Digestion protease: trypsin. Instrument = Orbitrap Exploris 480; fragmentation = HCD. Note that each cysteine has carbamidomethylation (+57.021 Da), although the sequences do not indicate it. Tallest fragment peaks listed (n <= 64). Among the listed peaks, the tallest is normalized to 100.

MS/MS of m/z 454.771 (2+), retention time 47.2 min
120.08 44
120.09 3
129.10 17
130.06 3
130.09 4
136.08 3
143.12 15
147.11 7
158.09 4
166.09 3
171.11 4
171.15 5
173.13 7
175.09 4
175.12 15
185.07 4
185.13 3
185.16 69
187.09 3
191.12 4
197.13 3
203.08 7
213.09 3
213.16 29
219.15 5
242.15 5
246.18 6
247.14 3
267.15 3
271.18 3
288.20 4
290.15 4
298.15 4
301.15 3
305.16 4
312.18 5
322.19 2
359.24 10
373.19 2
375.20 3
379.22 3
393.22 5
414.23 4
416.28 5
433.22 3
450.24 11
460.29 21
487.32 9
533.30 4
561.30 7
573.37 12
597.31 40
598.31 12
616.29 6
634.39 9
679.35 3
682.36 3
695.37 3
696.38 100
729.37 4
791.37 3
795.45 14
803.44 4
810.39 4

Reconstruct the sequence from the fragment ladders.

Precursor: m/z 454.771; charge: 2+; neutral mass: 907.527 Da.

Series: y; read from: C-terminus; start: water plus a proton (19.018):
y1 175.12: +156.10 = R
y2 322.19: +147.07 = F
y3 450.24: +128.05 = Q
y4 597.31: +147.07 = F
y5 696.38: +99.07 = V
y6 795.45: +99.07 = V
Difference between MH+ and the last y ion: 113.08 = L/I

LVVFQFR, calculated mass 907.528 Da, is the peptide that was matched. Note that the steps do not separate L from I.

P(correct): 0.99
Assigned peaks: 120.08 is F immonium; 158.09 is y1-NH3; 175.12 is y1; 185.16 is a2; 213.16 is b2; 219.15 is int(VF-CO); 247.14 is int(VF); 305.16 is y2-NH3; 322.19 is y2; 375.20 is int(VFQ); 433.22 is y3-NH3; 450.24 is y3; 597.31 is y4; 679.35 is y5-NH3; 696.38 is y5; 795.45 is y6